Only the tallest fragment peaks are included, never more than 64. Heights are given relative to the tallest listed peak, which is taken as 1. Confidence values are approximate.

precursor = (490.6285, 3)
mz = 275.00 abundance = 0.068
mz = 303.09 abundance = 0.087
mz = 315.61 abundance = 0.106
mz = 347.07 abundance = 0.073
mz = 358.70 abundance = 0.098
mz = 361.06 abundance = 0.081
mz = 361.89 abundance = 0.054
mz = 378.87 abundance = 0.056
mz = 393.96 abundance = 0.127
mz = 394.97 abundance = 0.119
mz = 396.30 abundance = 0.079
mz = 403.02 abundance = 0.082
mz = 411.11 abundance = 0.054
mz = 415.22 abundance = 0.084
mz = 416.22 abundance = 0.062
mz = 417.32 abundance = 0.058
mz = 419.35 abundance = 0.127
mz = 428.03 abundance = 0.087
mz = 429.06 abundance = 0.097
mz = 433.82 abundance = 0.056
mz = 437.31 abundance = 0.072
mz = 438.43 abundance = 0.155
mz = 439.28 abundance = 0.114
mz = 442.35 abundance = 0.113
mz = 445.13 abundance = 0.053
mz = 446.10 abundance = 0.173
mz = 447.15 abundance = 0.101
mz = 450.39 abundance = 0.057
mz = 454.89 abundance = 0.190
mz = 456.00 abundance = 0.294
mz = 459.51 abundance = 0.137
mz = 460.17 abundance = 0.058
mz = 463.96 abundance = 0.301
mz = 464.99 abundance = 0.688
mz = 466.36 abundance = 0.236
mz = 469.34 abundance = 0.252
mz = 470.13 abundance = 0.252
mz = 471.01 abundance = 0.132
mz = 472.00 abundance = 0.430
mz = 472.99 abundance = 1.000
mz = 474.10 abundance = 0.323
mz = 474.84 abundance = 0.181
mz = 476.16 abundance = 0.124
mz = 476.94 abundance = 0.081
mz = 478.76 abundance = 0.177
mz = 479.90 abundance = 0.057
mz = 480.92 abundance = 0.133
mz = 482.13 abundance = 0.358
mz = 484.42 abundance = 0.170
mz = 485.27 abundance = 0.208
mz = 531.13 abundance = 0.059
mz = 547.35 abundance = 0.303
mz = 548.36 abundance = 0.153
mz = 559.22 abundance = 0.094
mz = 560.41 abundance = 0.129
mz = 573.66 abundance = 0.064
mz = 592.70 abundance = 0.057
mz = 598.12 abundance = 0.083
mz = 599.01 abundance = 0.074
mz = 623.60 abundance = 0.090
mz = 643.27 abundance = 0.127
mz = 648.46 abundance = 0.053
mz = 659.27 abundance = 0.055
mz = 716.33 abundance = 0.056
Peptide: [Carbamidomethyl]-YRPRAPIIAVTR
Confidence: 50%
Other possibilities: anything else (50%)
Assignments: y5 = 559.22 | y10^2+ = 547.35 | b10^2+ = 598.12 | b11^2+ = 648.46

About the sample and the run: Cleaved with trypsin. Fragmentation was done with CID. Low-resolution MS/MS; allow 0.5 m/z on fragment masses.